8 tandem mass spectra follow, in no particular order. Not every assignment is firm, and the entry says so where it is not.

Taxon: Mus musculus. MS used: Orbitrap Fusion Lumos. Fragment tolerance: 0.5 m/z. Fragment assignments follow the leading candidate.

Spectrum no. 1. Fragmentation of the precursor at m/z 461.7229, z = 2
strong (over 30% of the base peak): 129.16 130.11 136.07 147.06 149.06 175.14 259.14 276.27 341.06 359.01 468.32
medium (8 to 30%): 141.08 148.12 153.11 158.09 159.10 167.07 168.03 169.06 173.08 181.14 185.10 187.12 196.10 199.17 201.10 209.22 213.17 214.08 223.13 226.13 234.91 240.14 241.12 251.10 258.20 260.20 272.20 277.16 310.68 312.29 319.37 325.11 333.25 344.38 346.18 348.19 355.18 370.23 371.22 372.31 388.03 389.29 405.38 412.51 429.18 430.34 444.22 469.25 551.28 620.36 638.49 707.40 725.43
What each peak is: y1 (175.14) | y3 (371.22) | y4 (468.32) | y4 2+ (234.91) | b2 (187.12) | y6-H3PO4 (638.49) | y7-H3PO4 (725.43) | b2-H2O (169.06) | a2 (159.10) | b6-H3PO4 or y5-H3PO4 (551.28) | y4 13C (469.25)
Putative peptide: VSST(ph)PPVR
ID confidence: good, 95%
Alternative assignments: VSS(ph)TPPVR (speculative, 5%)
Localization is not certain.
Error: -0.9 ppm | Matched intensity: 23%

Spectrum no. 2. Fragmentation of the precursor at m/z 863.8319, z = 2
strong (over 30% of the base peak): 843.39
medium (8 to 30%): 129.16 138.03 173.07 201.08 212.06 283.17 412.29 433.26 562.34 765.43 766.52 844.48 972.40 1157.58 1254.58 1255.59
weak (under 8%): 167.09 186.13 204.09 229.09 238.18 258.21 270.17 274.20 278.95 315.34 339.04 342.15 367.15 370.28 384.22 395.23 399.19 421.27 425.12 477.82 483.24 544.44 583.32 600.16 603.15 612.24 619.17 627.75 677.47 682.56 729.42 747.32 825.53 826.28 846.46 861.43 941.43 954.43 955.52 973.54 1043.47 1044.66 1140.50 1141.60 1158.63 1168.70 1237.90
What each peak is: y4 (433.26) | y5 (562.34) | y6 (677.47) | y8 (941.43) | y10 (1141.60) | b2 (201.08) | y5-H2O (544.44) | y7-H2O (826.28) | y8-H3PO4 (843.39) | y9-H3PO4 (972.40) | y10-H3PO4 (1043.47) | y11-H3PO4 (1157.58) | y12-H3PO4 (1254.58) | b3-H2O (270.17) | a2 (173.07) | y9-H3PO4 13C (973.54) | y11-H3PO4 13C (1158.63)
Putative peptide: AESSPNAEPS(ph)DEGNSR
ID confidence: good, 95%
Error: +0.8 ppm | Matched intensity: 47%

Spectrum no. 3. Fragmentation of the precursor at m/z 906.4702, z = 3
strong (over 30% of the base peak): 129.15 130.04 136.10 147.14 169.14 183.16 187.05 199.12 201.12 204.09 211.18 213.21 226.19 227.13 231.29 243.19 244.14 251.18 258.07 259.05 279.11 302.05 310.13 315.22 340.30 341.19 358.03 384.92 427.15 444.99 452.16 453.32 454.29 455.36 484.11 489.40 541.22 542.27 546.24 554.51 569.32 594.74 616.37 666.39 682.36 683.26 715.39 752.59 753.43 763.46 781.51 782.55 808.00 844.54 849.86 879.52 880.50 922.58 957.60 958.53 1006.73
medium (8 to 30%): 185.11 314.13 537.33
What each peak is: nothing assigned
Putative peptide: no reliable match

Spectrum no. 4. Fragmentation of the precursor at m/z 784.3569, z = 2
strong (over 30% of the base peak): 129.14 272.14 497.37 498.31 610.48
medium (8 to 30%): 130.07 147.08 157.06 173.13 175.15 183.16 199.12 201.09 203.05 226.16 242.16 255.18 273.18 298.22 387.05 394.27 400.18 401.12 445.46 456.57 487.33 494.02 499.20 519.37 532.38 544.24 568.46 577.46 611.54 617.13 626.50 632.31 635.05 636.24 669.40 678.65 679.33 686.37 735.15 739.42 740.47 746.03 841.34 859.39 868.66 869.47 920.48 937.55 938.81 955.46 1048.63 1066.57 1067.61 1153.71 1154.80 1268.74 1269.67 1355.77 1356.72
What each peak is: nothing assigned
Putative peptide: no peptide assigned

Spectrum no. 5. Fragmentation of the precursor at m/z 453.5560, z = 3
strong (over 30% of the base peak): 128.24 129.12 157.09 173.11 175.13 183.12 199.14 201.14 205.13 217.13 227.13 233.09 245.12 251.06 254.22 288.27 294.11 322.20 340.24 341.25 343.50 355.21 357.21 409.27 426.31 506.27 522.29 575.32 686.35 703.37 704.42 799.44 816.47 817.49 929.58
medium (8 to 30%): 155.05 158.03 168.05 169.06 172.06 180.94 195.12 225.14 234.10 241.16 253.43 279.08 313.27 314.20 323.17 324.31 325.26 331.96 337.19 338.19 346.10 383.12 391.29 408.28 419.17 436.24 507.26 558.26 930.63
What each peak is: y1 (175.13) | y2 (322.20) | y3 (409.27) | y4 (506.27) | y5 2+ (337.19) | b2 (201.14) | b5 (558.26) | b6 (686.35) | y1-H2O (157.09) | y3-H2O (391.29) | b2-H2O (183.12) | b3-H2O (314.20) | a2 (173.11)
Putative peptide: VTMILQS(ph)PSFR
ID confidence: firm, 99%
Error: -0.3 ppm | Matched intensity: 25%

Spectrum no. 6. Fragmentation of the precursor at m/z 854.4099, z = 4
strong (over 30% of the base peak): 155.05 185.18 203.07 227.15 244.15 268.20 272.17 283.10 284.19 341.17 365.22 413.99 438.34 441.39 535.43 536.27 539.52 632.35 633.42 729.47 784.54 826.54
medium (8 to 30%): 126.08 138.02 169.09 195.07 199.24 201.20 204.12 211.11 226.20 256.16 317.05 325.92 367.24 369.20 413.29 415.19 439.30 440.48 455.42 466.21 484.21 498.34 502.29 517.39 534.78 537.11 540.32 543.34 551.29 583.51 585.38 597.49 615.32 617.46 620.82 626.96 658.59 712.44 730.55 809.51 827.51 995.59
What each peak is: nothing assigned
Putative peptide: no confident match

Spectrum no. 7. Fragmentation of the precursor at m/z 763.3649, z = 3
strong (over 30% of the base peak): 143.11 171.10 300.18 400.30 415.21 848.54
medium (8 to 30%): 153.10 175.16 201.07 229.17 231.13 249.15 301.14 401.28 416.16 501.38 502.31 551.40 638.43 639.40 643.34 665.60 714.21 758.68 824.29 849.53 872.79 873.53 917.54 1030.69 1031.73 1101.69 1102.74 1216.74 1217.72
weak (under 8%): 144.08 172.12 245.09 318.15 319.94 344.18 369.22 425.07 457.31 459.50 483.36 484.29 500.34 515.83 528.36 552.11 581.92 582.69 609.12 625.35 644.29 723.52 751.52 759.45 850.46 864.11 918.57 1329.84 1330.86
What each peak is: y1 (175.16) | y3 (400.30) | y4 (501.38) | y5 (638.43) | y5 2+ (319.94) | y6 (751.52) | y7 (848.54) | b2 (171.10) | b3 (300.18) | y4-H2O (483.36) | y8-H3PO4 (917.54) | y8-H3PO4 2+ (459.50) | y9-H3PO4 (1030.69) | y9-H3PO4 2+ (515.83) | y10-H3PO4 (1101.69) | y10-H3PO4 2+ (551.40) | y11-H3PO4 (1216.74) | y12-H3PO4 (1329.84) | y12-H3PO4 2+ (665.60) | y14-H3PO4 2+ (758.68) | y15-H3PO4 2+ (824.29) | y15-H2O 2+ (864.11) | b2-H2O (153.10) | a2 (143.11) | y16-H3PO4 2+ or y15 2+ (872.79) | y3 13C (401.28) | y4 13C (502.31) | y5 13C (639.40) | y7 13C (849.53) | y8-H3PO4 13C (918.57) | y9-H3PO4 13C (1031.73) | y11-H3PO4 13C (1217.72) | y12-H3PO4 13C (1330.86)
Putative peptide: GIEFPMADLDALS(ph)PIHTPQR
ID confidence: firm, 99%
Error: +0.9 ppm | Matched intensity: 68%

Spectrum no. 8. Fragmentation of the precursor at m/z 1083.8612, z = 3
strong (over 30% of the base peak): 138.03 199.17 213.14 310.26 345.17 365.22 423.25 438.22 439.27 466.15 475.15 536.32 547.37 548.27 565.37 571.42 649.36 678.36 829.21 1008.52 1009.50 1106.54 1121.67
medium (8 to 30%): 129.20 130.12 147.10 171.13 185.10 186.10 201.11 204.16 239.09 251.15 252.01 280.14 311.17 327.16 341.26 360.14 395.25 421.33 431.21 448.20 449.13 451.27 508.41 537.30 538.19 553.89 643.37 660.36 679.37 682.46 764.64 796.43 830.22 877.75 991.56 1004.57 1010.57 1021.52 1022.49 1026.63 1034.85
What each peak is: y1 (147.10) | y3 (345.17) | y5 (571.42) | y9 (1106.54) | b3 (365.22) | b4 (466.15) | b5 (565.37) | b6 (678.36) | b9 (1021.52) | y1-H2O (129.20) | y1-NH3 (130.12) | y3-H2O (327.16) | y7-H3PO4 (796.43) | b6-H2O (660.36) | b9-NH3 (1004.57) | b4-H2O or y7 2+ (448.20) | y15-H3PO4 2+ or y14 2+ (829.21) | y9-H3PO4 or y26 3+ (1008.52) | b6 13C (679.37) | b9 13C (1022.49)
Putative peptide: INHTVILDDPFDDPPDLLIPDRS(ph)PEPTK
ID confidence: firm, 99%
Error: -0.8 ppm | Matched intensity: 37%